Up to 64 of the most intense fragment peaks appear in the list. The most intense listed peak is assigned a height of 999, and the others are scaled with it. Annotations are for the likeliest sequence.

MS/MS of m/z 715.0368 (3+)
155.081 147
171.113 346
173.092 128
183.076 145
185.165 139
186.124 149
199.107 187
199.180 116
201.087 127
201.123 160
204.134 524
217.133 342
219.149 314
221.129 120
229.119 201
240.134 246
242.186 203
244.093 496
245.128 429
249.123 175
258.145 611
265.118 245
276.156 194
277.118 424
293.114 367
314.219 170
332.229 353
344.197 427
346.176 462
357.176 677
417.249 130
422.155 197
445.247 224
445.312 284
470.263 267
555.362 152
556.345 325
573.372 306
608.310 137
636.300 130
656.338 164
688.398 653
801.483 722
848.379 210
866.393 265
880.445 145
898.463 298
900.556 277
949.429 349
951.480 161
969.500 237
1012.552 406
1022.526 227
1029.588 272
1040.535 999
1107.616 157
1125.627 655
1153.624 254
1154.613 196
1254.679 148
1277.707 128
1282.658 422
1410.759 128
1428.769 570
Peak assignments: [(204.134, "y2 +GK"), (332.229, "y3 +K"), (445.312, "y4 +L"), (573.372, "y5 +Q"), (688.398, "y6 +D"), (801.483, "y7 +L"), (900.556, "y8 +V"), (1029.588, "y9 +E"), (1277.707, "y11 +TF"), (199.107, "b2 +TP"), (346.176, "b3 +F"), (445.247, "b4 +V"), (608.310, "b5 +Y"), (866.393, "b7 +EE"), (186.124, "y2-18"), (314.219, "y3-18"), (556.345, "y5-17"), (848.379, "b7-18"), (949.429, "b8-18"), (171.113, "a2"), (417.249, "a4"), (344.197, "int PFV"), (357.176, "int LDQ"), (422.155, "int YEE"), (470.263, "int LDQL"), (636.300, "int PFVYE")]
Candidates:
* TPFVYEETFEVLDQLKGK: secure, 99%
PTMs: none
Theoretical neutral mass: 2142.0885 Da
Error: +0.0 ppm
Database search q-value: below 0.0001
From protein: Phosphoserine phosphatase (BG04_4975, A0A0B6AD39)
Protein's organism: Priestia megaterium
Order not fixed by the main ion series: T1-P2, T8-F9, G17-K18

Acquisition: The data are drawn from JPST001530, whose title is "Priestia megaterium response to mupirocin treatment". Sampled organism(s): Priestia megaterium NBRC 15308 = ATCC 14581. Conditions of this sample: strain: NBRC 15308 (ATCC 14581). The digestion used trypsin. MS/MS acquired on Q Exactive.